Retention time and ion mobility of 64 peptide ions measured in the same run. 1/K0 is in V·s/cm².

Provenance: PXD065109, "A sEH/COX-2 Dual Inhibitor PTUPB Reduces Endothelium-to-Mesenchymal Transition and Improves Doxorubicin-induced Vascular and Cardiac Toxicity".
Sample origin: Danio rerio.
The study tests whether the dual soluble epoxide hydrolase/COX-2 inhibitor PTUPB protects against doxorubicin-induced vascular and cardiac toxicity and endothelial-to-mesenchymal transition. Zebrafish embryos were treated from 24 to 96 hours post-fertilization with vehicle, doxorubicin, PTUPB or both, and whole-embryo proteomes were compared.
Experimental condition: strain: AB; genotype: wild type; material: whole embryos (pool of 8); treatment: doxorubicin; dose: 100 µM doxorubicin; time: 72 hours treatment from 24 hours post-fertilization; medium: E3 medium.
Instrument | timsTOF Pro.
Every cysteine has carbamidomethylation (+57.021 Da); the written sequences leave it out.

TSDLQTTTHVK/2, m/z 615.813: 20.9 min, 1/K0 0.911
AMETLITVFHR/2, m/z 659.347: 68.9 min, 1/K0 0.950
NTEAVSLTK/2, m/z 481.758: 24.1 min, 1/K0 0.787
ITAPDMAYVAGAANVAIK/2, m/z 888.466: 67.1 min, 1/K0 1.083
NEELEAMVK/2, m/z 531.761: 60.4 min, 1/K0 0.832
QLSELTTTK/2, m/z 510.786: 25.8 min, 1/K0 0.824
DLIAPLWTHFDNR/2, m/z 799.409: 68.9 min, 1/K0 1.061
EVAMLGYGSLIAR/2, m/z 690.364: 67.6 min, 1/K0 0.948
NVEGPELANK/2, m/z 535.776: 24.6 min, 1/K0 0.814
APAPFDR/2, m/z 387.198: 24.9 min, 1/K0 0.720
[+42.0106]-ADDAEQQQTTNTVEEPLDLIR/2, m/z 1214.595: 57.8 min, 1/K0 1.225
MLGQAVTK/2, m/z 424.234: 24.1 min, 1/K0 0.746
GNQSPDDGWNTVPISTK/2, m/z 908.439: 59.2 min, 1/K0 1.058
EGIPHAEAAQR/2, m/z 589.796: 21.6 min, 1/K0 0.864
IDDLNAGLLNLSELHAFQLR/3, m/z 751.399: 68.9 min, 1/K0 0.942
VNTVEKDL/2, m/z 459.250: 25.9 min, 1/K0 0.768
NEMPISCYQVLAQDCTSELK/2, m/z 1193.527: 66.7 min, 1/K0 1.230
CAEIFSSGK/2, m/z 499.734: 27.0 min, 1/K0 0.791
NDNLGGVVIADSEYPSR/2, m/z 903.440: 61.5 min, 1/K0 1.055
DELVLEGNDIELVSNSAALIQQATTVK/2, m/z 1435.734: 67.3 min, 1/K0 1.416
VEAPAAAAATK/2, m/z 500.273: 22.2 min, 1/K0 0.793
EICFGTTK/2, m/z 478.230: 28.7 min, 1/K0 0.779
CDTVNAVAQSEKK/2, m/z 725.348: 21.3 min, 1/K0 1.012
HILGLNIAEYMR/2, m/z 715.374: 69.9 min, 1/K0 1.003
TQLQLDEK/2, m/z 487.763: 25.8 min, 1/K0 0.813
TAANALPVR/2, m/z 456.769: 58.6 min, 1/K0 0.767
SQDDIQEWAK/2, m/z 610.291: 57.7 min, 1/K0 0.870
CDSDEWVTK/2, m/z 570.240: 26.0 min, 1/K0 0.833
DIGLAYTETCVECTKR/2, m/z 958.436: 67.5 min, 1/K0 1.163
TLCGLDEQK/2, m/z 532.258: 25.2 min, 1/K0 0.834
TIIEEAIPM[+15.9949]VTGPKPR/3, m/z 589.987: 67.8 min, 1/K0 0.847
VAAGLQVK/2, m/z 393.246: 25.0 min, 1/K0 0.736
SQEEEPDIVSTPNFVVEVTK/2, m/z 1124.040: 66.9 min, 1/K0 1.244
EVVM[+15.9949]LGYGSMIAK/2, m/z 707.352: 67.1 min, 1/K0 0.962
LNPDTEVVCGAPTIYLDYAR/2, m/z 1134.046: 67.1 min, 1/K0 1.214
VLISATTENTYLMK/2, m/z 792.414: 67.1 min, 1/K0 1.042
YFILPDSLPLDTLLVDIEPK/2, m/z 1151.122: 69.4 min, 1/K0 1.276
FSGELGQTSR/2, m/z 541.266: 24.8 min, 1/K0 0.820
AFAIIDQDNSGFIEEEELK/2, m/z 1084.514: 67.2 min, 1/K0 1.154
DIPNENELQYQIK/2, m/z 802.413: 58.1 min, 1/K0 1.012
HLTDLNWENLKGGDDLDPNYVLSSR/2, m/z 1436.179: 69.4 min, 1/K0 1.303
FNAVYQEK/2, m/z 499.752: 25.7 min, 1/K0 0.819
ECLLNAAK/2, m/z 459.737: 27.6 min, 1/K0 0.801
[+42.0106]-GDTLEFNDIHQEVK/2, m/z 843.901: 63.6 min, 1/K0 1.077
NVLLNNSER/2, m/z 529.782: 26.1 min, 1/K0 0.847
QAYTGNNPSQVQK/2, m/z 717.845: 20.7 min, 1/K0 0.924
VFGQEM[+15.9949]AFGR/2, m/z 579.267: 66.7 min, 1/K0 0.862
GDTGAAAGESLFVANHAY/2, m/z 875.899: 66.9 min, 1/K0 1.067
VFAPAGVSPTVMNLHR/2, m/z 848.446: 68.0 min, 1/K0 1.072
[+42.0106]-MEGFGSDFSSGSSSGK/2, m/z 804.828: 49.4 min, 1/K0 1.063
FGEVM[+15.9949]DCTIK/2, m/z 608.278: 58.5 min, 1/K0 0.874
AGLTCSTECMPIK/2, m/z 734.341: 60.2 min, 1/K0 0.967
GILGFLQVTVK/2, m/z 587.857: 68.7 min, 1/K0 0.894
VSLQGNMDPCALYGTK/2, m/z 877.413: 64.0 min, 1/K0 1.063
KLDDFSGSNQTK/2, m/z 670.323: 22.3 min, 1/K0 0.905
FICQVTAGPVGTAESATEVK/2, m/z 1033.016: 63.8 min, 1/K0 1.149
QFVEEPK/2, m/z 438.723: 24.6 min, 1/K0 0.790
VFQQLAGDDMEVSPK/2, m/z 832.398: 64.1 min, 1/K0 1.088
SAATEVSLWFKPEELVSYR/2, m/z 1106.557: 68.7 min, 1/K0 1.209
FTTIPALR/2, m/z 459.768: 67.4 min, 1/K0 0.775
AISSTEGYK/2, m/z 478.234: 20.6 min, 1/K0 0.752
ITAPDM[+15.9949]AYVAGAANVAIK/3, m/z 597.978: 64.1 min, 1/K0 0.876
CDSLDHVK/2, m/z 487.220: 19.2 min, 1/K0 0.800
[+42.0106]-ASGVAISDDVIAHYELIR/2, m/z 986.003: 67.6 min, 1/K0 1.190